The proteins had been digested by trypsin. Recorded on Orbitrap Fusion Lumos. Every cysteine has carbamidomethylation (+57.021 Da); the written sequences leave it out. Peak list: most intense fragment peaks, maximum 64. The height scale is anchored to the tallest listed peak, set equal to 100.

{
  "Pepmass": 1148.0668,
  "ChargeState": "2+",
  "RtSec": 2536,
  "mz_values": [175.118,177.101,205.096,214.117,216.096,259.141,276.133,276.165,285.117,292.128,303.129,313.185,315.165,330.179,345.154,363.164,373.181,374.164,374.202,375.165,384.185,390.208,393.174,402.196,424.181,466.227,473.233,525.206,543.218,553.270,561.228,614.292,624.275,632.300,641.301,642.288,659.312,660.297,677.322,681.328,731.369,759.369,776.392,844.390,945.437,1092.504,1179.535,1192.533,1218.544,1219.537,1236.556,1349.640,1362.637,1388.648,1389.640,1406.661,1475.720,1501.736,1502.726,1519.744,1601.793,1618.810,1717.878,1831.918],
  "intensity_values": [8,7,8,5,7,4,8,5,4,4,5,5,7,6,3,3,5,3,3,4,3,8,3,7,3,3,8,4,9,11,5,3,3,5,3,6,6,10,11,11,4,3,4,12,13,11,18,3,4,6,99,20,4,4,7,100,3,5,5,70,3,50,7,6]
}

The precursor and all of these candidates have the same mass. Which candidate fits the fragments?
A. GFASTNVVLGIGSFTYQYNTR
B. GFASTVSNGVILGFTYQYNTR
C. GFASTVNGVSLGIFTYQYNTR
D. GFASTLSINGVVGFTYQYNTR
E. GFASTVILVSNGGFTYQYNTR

The answer is GFASTNVVLGIGSFTYQYNTR, option A.

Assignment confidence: 0.99
Peak identities: y(1) (175.118) | a(2) (177.101) | b(2) (205.096) | int NV (214.117) | int TN (216.096) | y(2)-NH3 (259.141) | b(3) (276.133) | y(2) (276.165) | int STN-H2O (285.117) | int YQ (292.128) | int STN (303.129) | int NVV (313.185) | int TNV (315.165) | b(4)-H2O (345.154) | b(4) (363.164) | y(3)-NH3 (373.181) | int ASTN (374.164) | int TYQ-H2O (375.165) | y(3) (390.208) | int TYQ (393.174) | int STNV (402.196) | y(4) (553.270) | b(6)-NH3 (561.228) | b(7)-H2O (659.312) | b(7)-NH3 (660.297) | b(7) (677.322) | y(5) (681.328) | b(8)-NH3 (759.369) | b(8) (776.392) | y(6) (844.390) | y(7) (945.437) | y(8) (1092.504) | y(9) (1179.535) | y(10)-H2O (1218.544) | y(10)-NH3 (1219.537) | y(10) (1236.556) | y(11) (1349.640) | y(12)-H2O (1388.648) | y(12)-NH3 (1389.640) | y(12) (1406.661) | y(13)-H2O (1501.736) | y(13)-NH3 (1502.726) | y(13) (1519.744) | y(14)-NH3 (1601.793) | y(14) (1618.810) | y(15) (1717.878) | y(16) (1831.918)